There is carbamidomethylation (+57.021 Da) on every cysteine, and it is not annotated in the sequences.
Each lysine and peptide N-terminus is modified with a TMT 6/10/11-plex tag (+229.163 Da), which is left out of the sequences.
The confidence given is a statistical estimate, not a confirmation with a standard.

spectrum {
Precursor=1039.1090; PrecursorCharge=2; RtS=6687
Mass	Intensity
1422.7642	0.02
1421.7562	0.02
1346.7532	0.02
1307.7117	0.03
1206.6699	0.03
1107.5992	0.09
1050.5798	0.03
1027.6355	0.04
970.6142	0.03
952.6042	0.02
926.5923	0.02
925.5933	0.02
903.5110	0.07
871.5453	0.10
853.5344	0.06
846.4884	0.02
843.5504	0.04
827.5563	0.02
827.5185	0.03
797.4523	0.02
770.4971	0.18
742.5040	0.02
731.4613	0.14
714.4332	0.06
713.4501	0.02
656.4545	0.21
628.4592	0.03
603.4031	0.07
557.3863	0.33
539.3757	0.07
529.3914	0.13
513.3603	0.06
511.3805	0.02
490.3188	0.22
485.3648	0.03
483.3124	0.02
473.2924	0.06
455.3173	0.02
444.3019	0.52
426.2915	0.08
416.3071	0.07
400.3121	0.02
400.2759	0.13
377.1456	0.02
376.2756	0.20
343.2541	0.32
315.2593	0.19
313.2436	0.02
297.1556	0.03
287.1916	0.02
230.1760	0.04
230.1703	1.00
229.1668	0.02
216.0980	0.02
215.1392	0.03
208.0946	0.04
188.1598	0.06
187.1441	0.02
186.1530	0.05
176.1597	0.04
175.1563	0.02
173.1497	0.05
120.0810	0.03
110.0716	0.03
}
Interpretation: LTIVNTVGFGDQINK (prob. 99%)
Mods: only the fixed ones
Chemical formula: C88[13C]8H159N21[15N]2O27
Monoisotopic mass: 2076.1985 Da
Mass error: +2.4 ppm
Intensity explained: 85%
Bond coverage: 14 of 14
Source protein: Septin-10 (SEPTIN10, Q9P0V9)
Residues: 121-135
Species: Homo sapiens
Observed mass: 2076.203 Da
Stretches of unproven order: none
Peak annotations:
120.0810	Imm-F
187.1441	int(TI-CO)
215.1392	int(TI)
216.0980	int(NT)
230.1703	intact tag
315.2593	a1
343.2541	b1
376.2756	y1
377.1456	int(GFGD)
416.3071	a2
426.2915	b2-H2O
444.3019	b2
473.2924	y2-NH3
490.3188	y2
529.3914	a3
539.3757	b3-H2O
557.3863	b3
603.4031	y3
628.4592	a4
656.4545	b4
713.4501	y4-H2O
714.4332	y4-NH3
731.4613	y4
742.5040	a5
770.4971	b5
843.5504	a6
846.4884	y5
853.5344	b6-H2O
871.5453	b6
903.5110	y6
952.6042	b7-H2O
970.6142	b7
1027.6355	b8
1050.5798	y7
1107.5992	y8
1206.6699	y9
1307.7117	y10
1346.7532	b11
1421.7562	y11
1422.7642	y11 13C

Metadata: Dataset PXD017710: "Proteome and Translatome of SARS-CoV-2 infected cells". The sample is from Homo sapiens. Sample details: run type: fraction series; material: cells; fraction: 7. Digestion: trypsin. How were the spectra acquired? On Q Exactive HF, using HCD.